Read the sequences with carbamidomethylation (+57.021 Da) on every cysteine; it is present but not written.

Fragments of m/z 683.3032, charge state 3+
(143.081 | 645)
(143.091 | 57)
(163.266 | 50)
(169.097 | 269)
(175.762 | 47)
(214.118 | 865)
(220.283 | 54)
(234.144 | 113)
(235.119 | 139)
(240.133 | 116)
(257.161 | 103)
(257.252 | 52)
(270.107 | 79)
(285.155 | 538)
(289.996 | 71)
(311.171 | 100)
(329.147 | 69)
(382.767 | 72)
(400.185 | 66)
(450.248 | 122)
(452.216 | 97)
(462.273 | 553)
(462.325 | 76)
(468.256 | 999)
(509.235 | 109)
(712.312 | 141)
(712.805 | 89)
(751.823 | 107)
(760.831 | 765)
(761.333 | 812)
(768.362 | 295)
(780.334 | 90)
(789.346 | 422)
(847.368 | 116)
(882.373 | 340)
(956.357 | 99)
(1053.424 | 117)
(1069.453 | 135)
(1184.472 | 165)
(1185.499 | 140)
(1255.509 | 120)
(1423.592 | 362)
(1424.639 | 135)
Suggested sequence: AAAAADGPPAADGEDGQDPHSK (confidence 99%)
PTMs: none
Chemical formula: C83H126N26O35
Calculated mass: 2046.8879 Da
Precursor mass error: -0.1 ppm
Bonds covered: 12 of 21
Residues the ladder does not order: A5-D6, P9-A10, G13-D15, G16-D18, P19-H20, S21-K22
Labelled peaks: 468.256 -> y4, 214.118 -> b3, 761.333 -> y15^2 13C, 760.831 -> y15^2, 143.081 -> b2, 285.155 -> b4, 789.346 -> y16^2, 1423.592 -> y14, 882.373 -> y18^2, 768.362 -> y7, 169.097 -> int. PA, 1184.472 -> y11, 712.312 -> y14^2, 235.119 -> int. PH, 1069.453 -> y10, 450.248 -> y4-H2O, 1255.509 -> y12, 240.133 -> int. PAA, 234.144 -> y2, 509.235 -> int. PPAADG, 751.823 -> y15-H2O^2, 257.161 -> a4, 452.216 -> int. PPAAD, 780.334 -> y16-H2O^2, 270.107 -> int. DGP, 329.147 -> int. AAAD

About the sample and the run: In terms of species, the sample is from Homo sapiens. Recorded for this sample: strain: U2OS; material: whole cell lysate; method: SILAC (light vs heavy arginine), Q Exactive Top10 DDA. The technique used to fragment the peptides was HCD.